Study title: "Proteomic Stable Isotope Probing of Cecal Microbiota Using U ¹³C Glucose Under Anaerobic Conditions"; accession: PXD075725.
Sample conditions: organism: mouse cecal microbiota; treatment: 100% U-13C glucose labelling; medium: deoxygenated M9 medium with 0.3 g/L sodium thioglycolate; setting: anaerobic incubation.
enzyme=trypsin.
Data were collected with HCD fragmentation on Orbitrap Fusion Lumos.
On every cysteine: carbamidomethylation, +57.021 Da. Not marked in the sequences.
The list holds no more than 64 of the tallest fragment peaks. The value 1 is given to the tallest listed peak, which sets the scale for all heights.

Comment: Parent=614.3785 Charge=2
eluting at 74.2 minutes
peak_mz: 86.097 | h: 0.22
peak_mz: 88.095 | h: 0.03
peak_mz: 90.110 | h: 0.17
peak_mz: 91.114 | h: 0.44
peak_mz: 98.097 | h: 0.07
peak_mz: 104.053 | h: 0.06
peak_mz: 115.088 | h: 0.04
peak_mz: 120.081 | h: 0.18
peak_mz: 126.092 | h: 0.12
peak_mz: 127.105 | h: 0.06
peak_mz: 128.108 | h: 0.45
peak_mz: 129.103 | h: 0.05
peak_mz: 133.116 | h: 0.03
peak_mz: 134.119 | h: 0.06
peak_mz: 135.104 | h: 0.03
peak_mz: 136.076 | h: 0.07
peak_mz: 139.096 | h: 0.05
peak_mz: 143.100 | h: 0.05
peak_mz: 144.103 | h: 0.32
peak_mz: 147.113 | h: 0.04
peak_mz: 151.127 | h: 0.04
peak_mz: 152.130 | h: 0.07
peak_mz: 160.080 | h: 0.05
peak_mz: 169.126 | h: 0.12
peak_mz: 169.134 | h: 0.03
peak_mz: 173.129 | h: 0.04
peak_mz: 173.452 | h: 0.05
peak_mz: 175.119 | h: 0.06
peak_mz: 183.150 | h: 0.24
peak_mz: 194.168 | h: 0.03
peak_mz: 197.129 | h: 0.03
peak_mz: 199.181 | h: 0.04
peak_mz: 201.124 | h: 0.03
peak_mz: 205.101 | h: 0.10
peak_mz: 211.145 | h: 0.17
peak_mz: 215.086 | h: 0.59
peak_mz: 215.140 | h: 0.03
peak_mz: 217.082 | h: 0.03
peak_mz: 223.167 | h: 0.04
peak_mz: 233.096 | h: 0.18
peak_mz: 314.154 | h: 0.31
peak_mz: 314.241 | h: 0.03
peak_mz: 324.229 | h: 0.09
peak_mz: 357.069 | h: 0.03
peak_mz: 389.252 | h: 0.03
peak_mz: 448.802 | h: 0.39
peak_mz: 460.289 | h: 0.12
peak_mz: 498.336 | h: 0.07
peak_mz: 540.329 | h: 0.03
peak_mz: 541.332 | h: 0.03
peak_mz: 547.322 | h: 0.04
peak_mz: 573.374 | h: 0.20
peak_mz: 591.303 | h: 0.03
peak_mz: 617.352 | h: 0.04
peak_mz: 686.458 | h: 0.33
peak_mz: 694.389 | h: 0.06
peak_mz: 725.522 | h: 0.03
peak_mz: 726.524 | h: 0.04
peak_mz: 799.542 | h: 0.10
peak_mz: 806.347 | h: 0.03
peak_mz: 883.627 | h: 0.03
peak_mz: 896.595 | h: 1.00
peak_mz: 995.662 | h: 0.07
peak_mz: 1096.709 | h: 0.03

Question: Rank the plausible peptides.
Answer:
1. MTVPILIATLR (confident)

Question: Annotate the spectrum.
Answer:
896.595: y8
215.086: b2-H2O
448.802: y8^2
686.458: y6
314.154: b3-H2O
183.150: internal-PI-CO
86.097: imm(L/I)
573.374: y5
233.096: b2
211.145: internal-PI
460.289: y4
799.542: y7
205.101: a2
324.229: internal-PIL
995.662: y9
498.336: y9^2
104.053: imm(M)
175.119: y1
173.129: internal-TV-CO
197.129: internal-VP
201.124: internal-TV
389.252: y3
215.140: internal-TL
1096.709: y10
169.134: internal-VP-CO

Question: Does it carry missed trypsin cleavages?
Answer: No missed sites.

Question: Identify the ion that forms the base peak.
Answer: The annotation at m/z 896.595 is y8, which stands for the last 8 residues (PILIATLR), charge 1+.